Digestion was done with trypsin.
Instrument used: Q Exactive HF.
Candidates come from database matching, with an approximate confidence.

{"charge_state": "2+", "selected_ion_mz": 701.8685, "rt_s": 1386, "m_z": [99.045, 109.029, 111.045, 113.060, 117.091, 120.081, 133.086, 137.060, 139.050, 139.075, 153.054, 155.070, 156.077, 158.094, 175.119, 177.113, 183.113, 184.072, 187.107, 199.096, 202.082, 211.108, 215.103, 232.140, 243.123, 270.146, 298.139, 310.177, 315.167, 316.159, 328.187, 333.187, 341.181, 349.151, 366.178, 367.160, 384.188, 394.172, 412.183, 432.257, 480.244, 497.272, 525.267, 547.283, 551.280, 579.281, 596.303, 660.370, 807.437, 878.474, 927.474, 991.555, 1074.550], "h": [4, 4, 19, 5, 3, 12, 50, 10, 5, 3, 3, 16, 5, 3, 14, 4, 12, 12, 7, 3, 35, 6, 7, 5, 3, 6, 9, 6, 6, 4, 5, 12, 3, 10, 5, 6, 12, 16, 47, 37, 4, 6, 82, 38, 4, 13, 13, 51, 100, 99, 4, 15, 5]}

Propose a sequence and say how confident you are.
(pyro)-QVSNLAFLDVTGR
ID confidence: 99%

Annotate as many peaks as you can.
120.081 [imm(F)] | 158.094 [y1-NH3] | 175.119 [y1] | 183.113 [a2] | 184.072 [int SN-H2O] | 187.107 [int VS] | 202.082 [int SN] | 211.108 [b2] | 215.103 [int DV] | 232.140 [y2] | 270.146 [a3] | 298.139 [b3] | 315.167 [int SNL] | 316.159 [y3-NH3] | 328.187 [int LDV] | 333.187 [y3] | 384.188 [a4] | 394.172 [b4-H2O] | 412.183 [b4] | 432.257 [y4] | 497.272 [a5] | 525.267 [b5] | 547.283 [y5] | 579.281 [b6-NH3] | 596.303 [b6] | 660.370 [y6] | 807.437 [y7] | 878.474 [y8] | 991.555 [y9]

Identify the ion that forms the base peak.
m/z 807.437 is labelled y7, which refers to the last 7 residues (FLDVTGR), charge 1+.